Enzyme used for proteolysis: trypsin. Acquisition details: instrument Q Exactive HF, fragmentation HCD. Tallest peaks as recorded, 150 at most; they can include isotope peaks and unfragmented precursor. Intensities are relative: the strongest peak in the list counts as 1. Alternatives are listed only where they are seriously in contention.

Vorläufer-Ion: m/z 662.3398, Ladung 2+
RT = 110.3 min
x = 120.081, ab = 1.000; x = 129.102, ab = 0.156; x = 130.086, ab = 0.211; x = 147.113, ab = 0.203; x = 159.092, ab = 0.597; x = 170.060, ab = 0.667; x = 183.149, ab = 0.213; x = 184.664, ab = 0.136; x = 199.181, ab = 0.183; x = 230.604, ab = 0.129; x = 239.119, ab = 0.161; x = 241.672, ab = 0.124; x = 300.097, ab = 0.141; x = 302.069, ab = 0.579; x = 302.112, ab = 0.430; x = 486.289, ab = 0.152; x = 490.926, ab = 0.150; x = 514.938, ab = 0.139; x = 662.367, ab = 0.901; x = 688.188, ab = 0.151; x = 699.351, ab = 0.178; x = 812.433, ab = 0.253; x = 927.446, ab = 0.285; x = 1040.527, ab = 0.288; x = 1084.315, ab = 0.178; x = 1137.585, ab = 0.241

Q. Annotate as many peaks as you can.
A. 147.113: y1 | 699.351: y6 | 812.433: y7 | 927.446: y8 | 1040.527: y9 | 1137.585: y10 | 129.102: y1-H2O | 130.086: y1-NH3 | 120.081: imm F | 159.092: imm W

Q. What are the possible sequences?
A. WPLDLGSNFFK (near certain, 99%)

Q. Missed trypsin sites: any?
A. No.

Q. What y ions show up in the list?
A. y1, y6, y7, y8, y9 and y10.

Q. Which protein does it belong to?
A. Callose synthase 12 (CALS12, Q9ZT82), residues 270 to 280 (other genes whose proteins hold it: 3).